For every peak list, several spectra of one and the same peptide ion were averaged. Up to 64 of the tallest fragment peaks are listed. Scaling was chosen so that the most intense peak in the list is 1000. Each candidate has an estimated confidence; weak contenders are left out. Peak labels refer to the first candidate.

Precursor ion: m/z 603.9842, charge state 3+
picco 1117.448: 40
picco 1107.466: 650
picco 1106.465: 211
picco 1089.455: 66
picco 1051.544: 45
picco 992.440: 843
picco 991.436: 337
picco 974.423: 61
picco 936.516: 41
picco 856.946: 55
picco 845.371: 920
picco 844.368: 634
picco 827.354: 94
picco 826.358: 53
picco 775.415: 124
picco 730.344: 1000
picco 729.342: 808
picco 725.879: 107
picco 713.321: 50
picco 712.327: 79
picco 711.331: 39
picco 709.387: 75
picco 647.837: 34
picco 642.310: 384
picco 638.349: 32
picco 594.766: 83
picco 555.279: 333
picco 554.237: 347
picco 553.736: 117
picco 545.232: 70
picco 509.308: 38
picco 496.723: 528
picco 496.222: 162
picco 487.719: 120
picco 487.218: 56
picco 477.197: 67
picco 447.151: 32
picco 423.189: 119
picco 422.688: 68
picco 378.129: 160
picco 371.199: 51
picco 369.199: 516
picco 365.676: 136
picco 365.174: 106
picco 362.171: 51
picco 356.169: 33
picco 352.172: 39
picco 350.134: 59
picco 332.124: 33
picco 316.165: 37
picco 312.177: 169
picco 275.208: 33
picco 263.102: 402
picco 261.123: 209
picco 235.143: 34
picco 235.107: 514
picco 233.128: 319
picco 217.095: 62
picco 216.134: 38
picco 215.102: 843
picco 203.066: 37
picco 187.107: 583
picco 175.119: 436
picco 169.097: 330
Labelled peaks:
233.128 → a2
261.123 → b2
775.415 → y14^2
725.879 → y13^2
709.387 → y6
856.946 → y15^2
371.199 → b7-H2O^2
1051.544 → y9
936.516 → y8
509.308 → y4
647.837 → y11^2
275.208 → y2
638.349 → y5
Peptide candidates:
#1 PYVGVDKDNLAEFSKK - fairly confident
Modified residues: none; Formula: C82H128N20O26; Theoretical neutral mass: 1808.9309 Da; Explained intensity: 8%; Bonds covered: 10 of 15; Protein: D-galactose/methyl-galactoside binding periplasmic protein MglB (mglB, P0AEE5); Location: 317-332

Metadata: The sample derives from Escherichia coli. Fragmentation by HCD.